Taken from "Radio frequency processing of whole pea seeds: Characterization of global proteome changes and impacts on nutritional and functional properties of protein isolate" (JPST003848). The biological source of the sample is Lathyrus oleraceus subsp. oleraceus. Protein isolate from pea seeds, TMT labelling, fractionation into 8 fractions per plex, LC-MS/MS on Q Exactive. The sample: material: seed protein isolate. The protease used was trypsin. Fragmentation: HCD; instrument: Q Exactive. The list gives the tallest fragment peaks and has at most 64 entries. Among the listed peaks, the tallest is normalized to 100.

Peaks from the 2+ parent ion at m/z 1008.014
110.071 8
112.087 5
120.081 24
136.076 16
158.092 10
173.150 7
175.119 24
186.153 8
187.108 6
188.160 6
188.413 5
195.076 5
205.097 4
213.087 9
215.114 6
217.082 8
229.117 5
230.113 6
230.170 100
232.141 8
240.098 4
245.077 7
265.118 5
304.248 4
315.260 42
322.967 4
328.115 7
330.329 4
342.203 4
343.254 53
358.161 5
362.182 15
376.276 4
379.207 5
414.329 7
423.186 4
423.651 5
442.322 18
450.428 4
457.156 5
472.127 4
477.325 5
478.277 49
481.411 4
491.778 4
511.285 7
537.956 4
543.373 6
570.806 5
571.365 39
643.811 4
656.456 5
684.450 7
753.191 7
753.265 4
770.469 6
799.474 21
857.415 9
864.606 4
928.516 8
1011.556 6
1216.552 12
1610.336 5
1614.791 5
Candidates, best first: {"(+229.16)-LVELDETEYTDVFGR": "near certain"}
PTMs: a TMT 6/10/11-plex tag on the N-terminus
Calculated mass: 2014.0098 Da
Explained intensity: 75%
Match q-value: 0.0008
From protein: Nitronate monooxygenase domain-containing protein (KIW84_053655, A0A9D4WTB2)
Interpreted peaks: 230.170 whole tag, 343.254 b1+, 478.277 y4+, 315.260 a1+, 571.365 b3+, 175.119 y1+, 120.081 immonium F, 799.474 b5+, 442.322 b2+, 136.076 immonium Y, 362.182 y3-NH3+, 1216.552 y10+, 158.092 y1-NH3+, 857.415 y7+, 217.082 int. TD, 928.516 b6+, 232.141 y2+, 684.450 b4+, 245.077 int. DE, 414.329 a2+, 543.373 a3+, 215.114 y2-NH3+, 1011.556 b7-H2O+, 265.118 int. YT, 112.087 immonium R-NH3, 229.117 int. VE, 656.456 a4+, 358.161 int. ELD, 379.207 y3+, 205.097 int. FG, 342.203 int. VEL